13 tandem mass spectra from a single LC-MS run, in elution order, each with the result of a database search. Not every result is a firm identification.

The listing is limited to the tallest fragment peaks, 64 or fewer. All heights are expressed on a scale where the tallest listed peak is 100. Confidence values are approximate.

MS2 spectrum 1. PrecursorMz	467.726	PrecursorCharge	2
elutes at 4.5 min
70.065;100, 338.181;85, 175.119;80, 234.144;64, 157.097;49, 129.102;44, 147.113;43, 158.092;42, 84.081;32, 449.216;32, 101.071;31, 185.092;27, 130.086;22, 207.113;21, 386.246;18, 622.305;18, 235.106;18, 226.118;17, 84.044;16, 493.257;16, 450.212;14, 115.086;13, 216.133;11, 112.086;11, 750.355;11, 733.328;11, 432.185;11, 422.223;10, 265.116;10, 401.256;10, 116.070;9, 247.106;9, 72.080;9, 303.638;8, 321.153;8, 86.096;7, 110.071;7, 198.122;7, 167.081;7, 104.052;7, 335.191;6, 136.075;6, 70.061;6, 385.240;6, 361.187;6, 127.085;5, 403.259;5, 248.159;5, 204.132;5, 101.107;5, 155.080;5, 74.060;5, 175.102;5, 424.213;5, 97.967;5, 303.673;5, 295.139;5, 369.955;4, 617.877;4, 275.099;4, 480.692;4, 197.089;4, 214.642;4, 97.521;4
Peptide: SPQEASSTK
Match probability: 99%
Peak identities:
| m/z | ion |
|---|---|
| 70.065 | immonium P |
| 157.097 | a2 |
| 129.102 | y1-H2O |
| 147.113 | y1 |
| 84.081 | immonium K-NH3 |
| 101.071 | immonium Q |
| 185.092 | b2 |
| 130.086 | y1-NH3 |
| 622.305 | y6 |
| 84.044 | immonium E-H2O |
| 493.257 | y5 |
| 750.355 | y7 |
| 733.328 | y7-NH3 |
| 422.223 | y4 |
| 167.081 | b2-H2O |
| 335.191 | y3 |
| 248.159 | y2 |
| 101.107 | immonium K |
| 74.060 | immonium T |
| 424.213 | y8(2+) |
| 295.139 | b3-H2O |

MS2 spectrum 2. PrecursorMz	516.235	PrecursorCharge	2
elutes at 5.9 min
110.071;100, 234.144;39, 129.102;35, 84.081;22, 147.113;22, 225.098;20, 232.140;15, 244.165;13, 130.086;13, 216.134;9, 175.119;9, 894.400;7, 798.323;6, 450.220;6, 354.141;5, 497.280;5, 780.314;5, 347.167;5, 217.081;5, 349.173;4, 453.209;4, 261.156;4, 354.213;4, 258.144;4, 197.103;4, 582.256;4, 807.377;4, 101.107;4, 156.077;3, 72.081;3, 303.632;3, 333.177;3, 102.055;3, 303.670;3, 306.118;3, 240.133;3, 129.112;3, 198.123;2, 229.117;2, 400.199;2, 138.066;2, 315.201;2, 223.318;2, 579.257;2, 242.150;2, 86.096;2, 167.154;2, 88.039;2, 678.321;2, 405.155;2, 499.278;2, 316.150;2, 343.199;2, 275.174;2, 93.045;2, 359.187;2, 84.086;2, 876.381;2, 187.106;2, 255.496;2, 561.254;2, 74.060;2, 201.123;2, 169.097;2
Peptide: HSEVETDSK
Match probability: 99%
Peak identities:
| m/z | ion |
|---|---|
| 110.071 | immonium H |
| 234.144 | y2 |
| 129.102 | y1-H2O |
| 84.081 | immonium K-NH3 |
| 147.113 | y1 |
| 225.098 | b2 |
| 130.086 | y1-NH3 |
| 216.134 | y2-H2O |
| 894.400 | y8 |
| 798.323 | b7 |
| 450.220 | y4 |
| 354.141 | b3 |
| 780.314 | b7-H2O |
| 217.081 | int. SE |
| 349.173 | y3 |
| 453.209 | b4 |
| 197.103 | a2 |
| 582.256 | b5 |
| 807.377 | y7 |
| 101.107 | immonium K |
| 72.081 | immonium V |
| 102.055 | immonium E |
| 229.117 | int. EV |
| 579.257 | y5 |
| 88.039 | immonium D |
| 678.321 | y6 |
| 316.150 | int. SEV |
| 876.381 | y8-H2O |
| 561.254 | y5-H2O |
| 74.060 | immonium T |
| 201.123 | int. EV-CO |

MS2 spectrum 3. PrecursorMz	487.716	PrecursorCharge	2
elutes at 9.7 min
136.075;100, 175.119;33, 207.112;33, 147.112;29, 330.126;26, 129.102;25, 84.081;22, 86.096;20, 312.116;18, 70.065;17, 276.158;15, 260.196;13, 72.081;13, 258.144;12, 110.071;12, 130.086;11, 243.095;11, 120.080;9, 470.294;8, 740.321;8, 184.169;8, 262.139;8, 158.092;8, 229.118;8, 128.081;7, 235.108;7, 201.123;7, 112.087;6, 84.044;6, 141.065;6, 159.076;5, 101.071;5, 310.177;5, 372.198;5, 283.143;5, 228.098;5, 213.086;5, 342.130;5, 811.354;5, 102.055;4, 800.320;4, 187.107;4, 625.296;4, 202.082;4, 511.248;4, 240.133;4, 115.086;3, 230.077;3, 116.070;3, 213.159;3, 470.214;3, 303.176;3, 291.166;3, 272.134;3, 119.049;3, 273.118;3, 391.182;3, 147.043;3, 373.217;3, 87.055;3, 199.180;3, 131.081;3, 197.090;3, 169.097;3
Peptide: RDSYYDR
Match probability: 55%
Not ruled out: another sequence or form - 45%
Peak identities:
| m/z | ion |
|---|---|
| 136.075 | immonium Y |
| 175.119 | y1 |
| 158.092 | y1-NH3 |
| 112.087 | immonium R-NH3 |
| 800.320 | b6 |
| 272.134 | b2 |
| 273.118 | y2-NH3 |

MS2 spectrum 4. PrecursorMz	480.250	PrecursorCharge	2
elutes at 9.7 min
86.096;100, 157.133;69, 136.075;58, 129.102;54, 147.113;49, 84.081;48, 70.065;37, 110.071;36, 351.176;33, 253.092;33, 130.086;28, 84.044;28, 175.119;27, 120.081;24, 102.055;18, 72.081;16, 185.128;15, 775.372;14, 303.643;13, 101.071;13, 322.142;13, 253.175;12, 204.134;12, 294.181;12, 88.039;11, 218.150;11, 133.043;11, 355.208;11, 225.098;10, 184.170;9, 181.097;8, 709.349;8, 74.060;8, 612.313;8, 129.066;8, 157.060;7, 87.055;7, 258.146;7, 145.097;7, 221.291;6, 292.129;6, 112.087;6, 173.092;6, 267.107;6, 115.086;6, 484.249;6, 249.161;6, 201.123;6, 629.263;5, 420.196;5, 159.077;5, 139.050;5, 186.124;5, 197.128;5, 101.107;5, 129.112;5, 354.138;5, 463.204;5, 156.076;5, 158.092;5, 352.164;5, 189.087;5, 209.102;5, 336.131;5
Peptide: ALYQEHAK
Match probability: 99%
Peak identities:
| m/z | ion |
|---|---|
| 86.096 | immonium L/I |
| 157.133 | a2 |
| 136.075 | immonium Y |
| 129.102 | y1-H2O |
| 147.113 | y1 |
| 84.081 | immonium K-NH3 |
| 110.071 | immonium H |
| 130.086 | y1-NH3 |
| 84.044 | immonium E-H2O |
| 102.055 | immonium E |
| 185.128 | b2 |
| 775.372 | y6 |
| 101.071 | immonium Q |
| 218.150 | y2 |
| 355.208 | y3 |
| 612.313 | y5 |
| 484.249 | y4 |
| 201.123 | y2-NH3 |
| 101.107 | immonium K |

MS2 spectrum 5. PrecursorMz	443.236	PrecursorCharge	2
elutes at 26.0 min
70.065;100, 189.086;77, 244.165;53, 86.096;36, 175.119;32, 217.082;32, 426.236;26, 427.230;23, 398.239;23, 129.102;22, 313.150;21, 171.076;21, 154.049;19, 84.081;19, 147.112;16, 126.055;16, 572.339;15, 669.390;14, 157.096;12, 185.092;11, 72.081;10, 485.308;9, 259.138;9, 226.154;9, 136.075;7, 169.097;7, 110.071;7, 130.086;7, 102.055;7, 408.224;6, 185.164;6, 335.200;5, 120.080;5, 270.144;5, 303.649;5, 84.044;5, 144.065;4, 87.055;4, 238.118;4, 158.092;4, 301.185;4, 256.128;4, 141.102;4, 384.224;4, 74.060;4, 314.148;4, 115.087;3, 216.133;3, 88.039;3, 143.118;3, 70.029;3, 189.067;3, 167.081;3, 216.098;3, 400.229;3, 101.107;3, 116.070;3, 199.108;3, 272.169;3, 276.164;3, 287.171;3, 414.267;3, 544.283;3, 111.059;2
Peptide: SEPSAGIPK
Match probability: 99%
Peak identities:
| m/z | ion |
|---|---|
| 70.065 | immonium P |
| 189.086 | a2 |
| 244.165 | y2 |
| 86.096 | immonium L/I |
| 217.082 | b2 |
| 426.236 | int. PSAGI |
| 129.102 | y1-H2O |
| 313.150 | int. PSAG |
| 84.081 | immonium K-NH3 |
| 147.112 | y1 |
| 572.339 | y6 |
| 669.390 | y7 |
| 157.096 | int. PS-CO |
| 185.092 | int. PS |
| 485.308 | y5 |
| 226.154 | y2-H2O |
| 130.086 | y1-NH3 |
| 102.055 | immonium E |
| 335.200 | y7(2+) |
| 84.044 | immonium E-H2O |
| 238.118 | int. PSA-H2O |
| 256.128 | int. PSA |
| 167.081 | int. PS-H2O |
| 216.098 | int. SAG |
| 101.107 | immonium K |
| 414.267 | y4 |

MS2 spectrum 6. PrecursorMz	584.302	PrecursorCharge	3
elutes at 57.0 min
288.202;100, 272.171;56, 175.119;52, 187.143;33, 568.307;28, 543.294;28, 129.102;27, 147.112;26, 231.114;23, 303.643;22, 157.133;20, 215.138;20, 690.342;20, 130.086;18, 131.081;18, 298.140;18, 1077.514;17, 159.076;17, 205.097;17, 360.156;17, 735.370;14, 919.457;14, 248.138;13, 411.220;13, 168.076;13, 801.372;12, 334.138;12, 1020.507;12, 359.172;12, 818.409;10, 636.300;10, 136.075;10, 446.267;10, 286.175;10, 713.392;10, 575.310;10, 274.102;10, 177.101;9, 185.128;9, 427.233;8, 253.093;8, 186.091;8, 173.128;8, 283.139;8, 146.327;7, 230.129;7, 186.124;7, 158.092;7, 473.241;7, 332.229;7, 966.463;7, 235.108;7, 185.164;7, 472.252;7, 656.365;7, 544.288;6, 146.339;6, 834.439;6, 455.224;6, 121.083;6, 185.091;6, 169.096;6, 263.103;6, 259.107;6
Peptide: QFTLALGTTQDENGKK
Match probability: 99%
Peak identities:
| m/z | ion |
|---|---|
| 543.294 | b5-H2O |
| 129.102 | y1-H2O |
| 147.112 | y1 |
| 690.342 | y6 |
| 130.086 | y1-NH3 |
| 1077.514 | y10 |
| 360.156 | b3-NH3 |
| 919.457 | y8 |
| 248.138 | a2 |
| 801.372 | y7-NH3 |
| 1020.507 | y9 |
| 359.172 | b3-H2O |
| 818.409 | y7 |
| 446.267 | y4 |
| 286.175 | int. TLA |
| 713.392 | b7-H2O |
| 575.310 | y5 |
| 473.241 | b4-NH3 |
| 332.229 | y3 |
| 472.252 | b4-H2O |
| 656.365 | b6-H2O |
| 259.107 | b2-NH3 |

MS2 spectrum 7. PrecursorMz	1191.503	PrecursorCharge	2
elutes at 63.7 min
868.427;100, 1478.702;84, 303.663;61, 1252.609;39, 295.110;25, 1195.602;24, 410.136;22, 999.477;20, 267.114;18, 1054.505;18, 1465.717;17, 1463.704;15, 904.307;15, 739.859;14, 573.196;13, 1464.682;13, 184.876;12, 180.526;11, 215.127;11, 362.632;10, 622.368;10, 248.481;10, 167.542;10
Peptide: M(+15.99)FDYTDDPEGPVMPGSHSVER
Match probability: 90%
Peak identities:
| m/z | ion |
|---|---|
| 868.427 | y8 |
| 1478.702 | y14 |
| 1252.609 | y12 |
| 295.110 | b2 |
| 1195.602 | y11 |
| 410.136 | b3 |
| 999.477 | y9 |
| 267.114 | a2 |
| 904.307 | b7 |
| 739.859 | y14(2+) |
| 573.196 | b4 |

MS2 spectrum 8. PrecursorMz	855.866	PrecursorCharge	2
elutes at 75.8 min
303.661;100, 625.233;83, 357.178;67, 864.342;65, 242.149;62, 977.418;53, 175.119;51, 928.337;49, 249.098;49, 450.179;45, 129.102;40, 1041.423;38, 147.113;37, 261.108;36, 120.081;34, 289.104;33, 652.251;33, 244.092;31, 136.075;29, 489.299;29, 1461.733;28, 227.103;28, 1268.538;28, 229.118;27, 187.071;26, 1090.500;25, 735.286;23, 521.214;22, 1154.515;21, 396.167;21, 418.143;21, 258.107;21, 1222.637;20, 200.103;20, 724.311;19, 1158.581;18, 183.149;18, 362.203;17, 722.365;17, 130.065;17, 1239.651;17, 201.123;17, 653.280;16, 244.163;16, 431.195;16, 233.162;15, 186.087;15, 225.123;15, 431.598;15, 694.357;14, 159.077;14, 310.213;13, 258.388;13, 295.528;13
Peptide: GEAGQNLLEM(+15.99)MAC(+57.02)DR
Match probability: 95%
Peak identities:
| m/z | ion |
|---|---|
| 977.418 | y8-CH4SO |
| 175.119 | y1 |
| 928.337 | y7 |
| 450.179 | y3 |
| 1041.423 | y8 |
| 652.251 | y5 |
| 1268.538 | y10 |
| 187.071 | b2 |
| 1090.500 | y9-CH4SO |
| 735.286 | y6-CH4SO |
| 521.214 | y4 |
| 1154.515 | y9 |
| 258.107 | b3 |
| 653.280 | b7-NH3 |
| 159.077 | a2 |

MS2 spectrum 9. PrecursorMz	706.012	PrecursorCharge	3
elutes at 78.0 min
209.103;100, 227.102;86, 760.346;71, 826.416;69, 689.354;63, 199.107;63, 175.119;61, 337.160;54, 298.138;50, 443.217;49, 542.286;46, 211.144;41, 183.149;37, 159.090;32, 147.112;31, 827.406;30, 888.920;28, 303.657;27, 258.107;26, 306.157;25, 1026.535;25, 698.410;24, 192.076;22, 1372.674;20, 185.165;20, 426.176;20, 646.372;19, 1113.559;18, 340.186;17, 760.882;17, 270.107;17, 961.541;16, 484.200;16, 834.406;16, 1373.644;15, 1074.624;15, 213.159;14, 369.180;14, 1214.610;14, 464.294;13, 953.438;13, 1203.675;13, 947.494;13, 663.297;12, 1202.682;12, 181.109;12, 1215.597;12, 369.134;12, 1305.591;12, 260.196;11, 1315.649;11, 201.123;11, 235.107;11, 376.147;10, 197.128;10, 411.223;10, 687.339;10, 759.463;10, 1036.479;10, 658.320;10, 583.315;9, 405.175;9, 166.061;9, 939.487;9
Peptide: LPEAADFGTTSSLHFVHMR
Match probability: 99%
Peak identities:
| m/z | ion |
|---|---|
| 826.416 | y6 |
| 689.354 | y5 |
| 175.119 | y1 |
| 298.138 | int. PEA |
| 443.217 | y3 |
| 542.286 | y4 |
| 211.144 | b2 |
| 183.149 | a2 |
| 888.920 | y16(2+) |
| 258.107 | int. AAD |
| 306.157 | y2 |
| 1026.535 | y8 |
| 1372.674 | y12 |
| 1113.559 | y9 |
| 340.186 | b3 |
| 484.200 | int. PEAAD |
| 1214.610 | y10 |
| 953.438 | y17(2+) |
| 1315.649 | y11 |
| 411.223 | b4 |
| 658.320 | y11(2+) |
| 405.175 | int. AADF |
| 939.487 | y7 |

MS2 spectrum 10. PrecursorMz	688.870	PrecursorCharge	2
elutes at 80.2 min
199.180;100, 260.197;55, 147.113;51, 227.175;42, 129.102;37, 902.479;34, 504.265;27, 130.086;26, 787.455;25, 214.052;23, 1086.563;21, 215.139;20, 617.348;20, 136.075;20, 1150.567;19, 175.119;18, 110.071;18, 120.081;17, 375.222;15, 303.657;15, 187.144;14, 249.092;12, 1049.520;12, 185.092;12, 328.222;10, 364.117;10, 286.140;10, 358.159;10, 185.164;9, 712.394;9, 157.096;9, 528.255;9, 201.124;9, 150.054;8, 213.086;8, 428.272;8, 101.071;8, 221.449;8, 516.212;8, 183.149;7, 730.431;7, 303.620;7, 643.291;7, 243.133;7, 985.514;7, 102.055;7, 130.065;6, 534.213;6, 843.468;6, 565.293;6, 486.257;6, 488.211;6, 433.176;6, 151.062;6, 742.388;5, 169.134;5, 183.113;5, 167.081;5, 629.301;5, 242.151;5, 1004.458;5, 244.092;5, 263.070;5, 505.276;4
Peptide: ILTM(+15.99)DGLIEDIK
Match probability: 99%
Peak identities:
| m/z | ion |
|---|---|
| 199.180 | a2 |
| 260.197 | y2 |
| 147.113 | y1 |
| 227.175 | b2 |
| 129.102 | y1-H2O |
| 902.479 | y8 |
| 504.265 | y4 |
| 130.086 | y1-NH3 |
| 787.455 | y7 |
| 1086.563 | y10-CH4SO |
| 215.139 | int. LT |
| 617.348 | y5 |
| 1150.567 | y10 |
| 375.222 | y3 |
| 187.144 | int. LT-CO |
| 249.092 | int. TM(+15.99) |
| 1049.520 | y9 |
| 328.222 | b3 |
| 364.117 | int. TM(+15.99)D |
| 286.140 | int. DGL |
| 358.159 | int. IED |
| 730.431 | y6 |
| 243.133 | int. IE |
| 985.514 | y9-CH4SO |
| 102.055 | immonium E |
| 486.257 | y4-H2O |
| 433.176 | int. M(+15.99)DGL |
| 629.301 | b6-H2O |
| 263.070 | int. M(+15.99)D |

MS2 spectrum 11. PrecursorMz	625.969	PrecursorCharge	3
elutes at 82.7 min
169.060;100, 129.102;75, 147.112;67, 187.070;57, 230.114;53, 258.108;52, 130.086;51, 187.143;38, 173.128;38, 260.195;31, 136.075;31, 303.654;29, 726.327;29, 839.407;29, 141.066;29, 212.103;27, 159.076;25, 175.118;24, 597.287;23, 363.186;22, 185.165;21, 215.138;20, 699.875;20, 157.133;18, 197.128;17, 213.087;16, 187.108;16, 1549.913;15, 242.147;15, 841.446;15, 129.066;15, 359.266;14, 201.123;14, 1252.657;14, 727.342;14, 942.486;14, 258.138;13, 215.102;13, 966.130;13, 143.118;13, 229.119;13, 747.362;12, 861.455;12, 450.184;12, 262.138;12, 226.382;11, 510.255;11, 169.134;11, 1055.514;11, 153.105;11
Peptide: ADPNGPVEGTVIESFTDK
Match probability: 90%
Peak identities:
| m/z | ion |
|---|---|
| 169.060 | b2-H2O |
| 129.102 | y1-H2O |
| 147.112 | y1 |
| 187.070 | b2 |
| 130.086 | y1-NH3 |
| 726.327 | y6 |
| 839.407 | y7 |
| 159.076 | a2 |
| 597.287 | y5 |
| 363.186 | y3 |
| 262.138 | y2 |
| 510.255 | y4 |

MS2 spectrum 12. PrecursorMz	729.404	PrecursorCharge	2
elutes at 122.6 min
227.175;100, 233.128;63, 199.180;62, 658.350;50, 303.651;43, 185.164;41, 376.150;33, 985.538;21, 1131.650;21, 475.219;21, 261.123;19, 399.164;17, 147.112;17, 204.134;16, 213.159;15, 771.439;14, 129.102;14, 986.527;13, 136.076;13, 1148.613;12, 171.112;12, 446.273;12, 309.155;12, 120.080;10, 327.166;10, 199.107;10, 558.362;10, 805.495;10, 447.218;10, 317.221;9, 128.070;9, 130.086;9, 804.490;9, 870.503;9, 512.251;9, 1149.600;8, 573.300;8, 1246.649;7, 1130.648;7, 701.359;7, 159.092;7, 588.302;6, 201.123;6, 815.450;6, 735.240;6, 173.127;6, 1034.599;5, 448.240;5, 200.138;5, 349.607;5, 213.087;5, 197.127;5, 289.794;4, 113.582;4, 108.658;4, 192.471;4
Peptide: VIPYDVLPDWLK
Match probability: 99%
Peak identities:
| m/z | ion |
|---|---|
| 658.350 | y5 |
| 185.164 | a2 |
| 376.150 | int. PYD |
| 985.538 | y8 |
| 475.219 | int. PYDV |
| 399.164 | int. PDW |
| 147.112 | y1 |
| 213.159 | b2 |
| 771.439 | y6 |
| 129.102 | y1-H2O |
| 136.076 | immonium Y |
| 1148.613 | y9 |
| 446.273 | y3 |
| 130.086 | y1-NH3 |
| 870.503 | y7 |
| 512.251 | int. LPDW |
| 159.092 | immonium W |
| 588.302 | b5 |

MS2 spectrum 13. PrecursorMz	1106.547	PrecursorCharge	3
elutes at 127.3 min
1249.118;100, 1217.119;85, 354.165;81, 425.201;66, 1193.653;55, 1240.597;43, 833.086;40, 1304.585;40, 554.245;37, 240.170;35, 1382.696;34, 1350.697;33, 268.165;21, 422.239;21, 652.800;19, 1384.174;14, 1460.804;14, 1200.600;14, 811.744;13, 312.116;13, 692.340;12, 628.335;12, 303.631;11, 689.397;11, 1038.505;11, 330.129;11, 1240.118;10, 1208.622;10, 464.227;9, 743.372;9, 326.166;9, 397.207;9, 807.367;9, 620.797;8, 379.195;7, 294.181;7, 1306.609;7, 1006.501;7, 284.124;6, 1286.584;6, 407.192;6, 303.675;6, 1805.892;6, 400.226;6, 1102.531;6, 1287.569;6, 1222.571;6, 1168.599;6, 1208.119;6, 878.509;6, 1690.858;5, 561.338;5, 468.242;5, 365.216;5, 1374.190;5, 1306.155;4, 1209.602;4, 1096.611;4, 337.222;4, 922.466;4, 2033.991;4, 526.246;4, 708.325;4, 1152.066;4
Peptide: (-17.03)-QLEAEPGLPPVQPVFITVDPERDDVEAM(+15.99)AR
Match probability: 90%
Peak identities:
| m/z | ion |
|---|---|
| 1249.118 | y22(2+) |
| 1217.119 | y22-CH4SO(2+) |
| 354.165 | b3 |
| 425.201 | b4 |
| 1240.597 | y22-NH3(2+) |
| 1304.585 | y11 |
| 554.245 | b5 |
| 1382.696 | y25(2+) |
| 1350.697 | y25-CH4SO(2+) |
| 268.165 | int. PGL |
| 422.239 | int. PPVQ |
| 652.800 | y11(2+) |
| 1200.600 | y21(2+) |
| 312.116 | int. EAE-H2O |
| 692.340 | y6 |
| 1038.505 | y18(2+) |
| 330.129 | int. EAE |
| 1240.118 | y22-H2O(2+) |
| 464.227 | y4 |
| 326.166 | a3 |
| 397.207 | a4 |
| 807.367 | y7 |
| 620.797 | y11-CH4SO(2+) |
| 294.181 | int. PPV |
| 1006.501 | y18-CH4SO(2+) |
| 284.124 | int. EPG |
| 1286.584 | y11-H2O |
| 407.192 | b4-H2O |
| 400.226 | y4-CH4SO |
| 1102.531 | y19(2+) |
| 1287.569 | y11-NH3 |
| 1168.599 | y21-CH4SO(2+) |
| 561.338 | int. PGLPPV |
| 365.216 | int. PGLP |
| 1374.190 | y25-NH3(2+) |
| 526.246 | a5 |
| 708.325 | b7 |
| 1152.066 | y20(2+) |

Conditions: Species listed for the study: Caenorhabditis elegans and Homo sapiens. Peptides were generated by digestion with trypsin. The instrument in this experiment was Q Exactive HF; ions were fragmented by HCD.